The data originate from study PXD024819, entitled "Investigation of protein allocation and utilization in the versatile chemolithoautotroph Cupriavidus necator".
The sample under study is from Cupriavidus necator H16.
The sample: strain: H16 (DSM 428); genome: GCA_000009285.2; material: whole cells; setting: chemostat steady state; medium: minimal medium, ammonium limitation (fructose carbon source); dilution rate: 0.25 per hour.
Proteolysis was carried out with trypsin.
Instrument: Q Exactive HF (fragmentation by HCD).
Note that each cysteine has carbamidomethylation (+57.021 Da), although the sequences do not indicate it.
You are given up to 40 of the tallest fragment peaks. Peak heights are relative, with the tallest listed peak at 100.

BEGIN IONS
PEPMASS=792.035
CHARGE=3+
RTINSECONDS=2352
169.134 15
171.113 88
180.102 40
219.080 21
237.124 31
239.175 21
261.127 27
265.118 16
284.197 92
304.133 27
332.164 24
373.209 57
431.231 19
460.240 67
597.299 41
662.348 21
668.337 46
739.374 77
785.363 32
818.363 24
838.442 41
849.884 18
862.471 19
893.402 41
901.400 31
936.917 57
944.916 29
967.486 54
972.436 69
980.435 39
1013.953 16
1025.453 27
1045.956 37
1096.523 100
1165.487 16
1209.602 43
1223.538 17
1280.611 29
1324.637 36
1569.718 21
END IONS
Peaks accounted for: 373.209 -> y3 +PEK, 460.240 -> y4 +S, 597.299 -> y5 +H, 668.337 -> y6 +A, 739.374 -> y7 +A, 838.442 -> y8 +V, 967.486 -> y9 +E, 1096.523 -> y10 +E, 1209.602 -> y11 +I, 1324.637 -> y12 +D, 1569.718 -> y15 +GGM, 785.363 -> y15++, 849.884 -> y16++ +E, 893.402 -> y17++ +S, 936.917 -> y18++ +S, 972.436 -> y19++ +A, 1045.956 -> y20++ +M(+15.99), 171.113 -> b2 +VA, 284.197 -> b3 +L, 431.231 -> b4 +M(+15.99), 1165.487 -> b12, 1013.953 -> y20-CH4SO++, 219.080 -> internal M(+15.99)A, 261.127 -> internal LM(+15.99), 332.164 -> internal ALM(+15.99)
Suggested sequence: VALM(+15.99)ASSEGGMDIEEVAAHSPEK
Confidence in the match: high, 99%
Lower-ranked matches: nothing close
Modified residues: oxidation on M4
Calculated monoisotopic mass: 2373.0828 Da
Bonds covered: 17 of 22
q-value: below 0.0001
Protein match: Succinate--CoA ligase [ADP-forming] subunit beta (sucC, Q0KE75)
Residues whose order the peaks leave open: V1-A2, G9-M11, P21-K23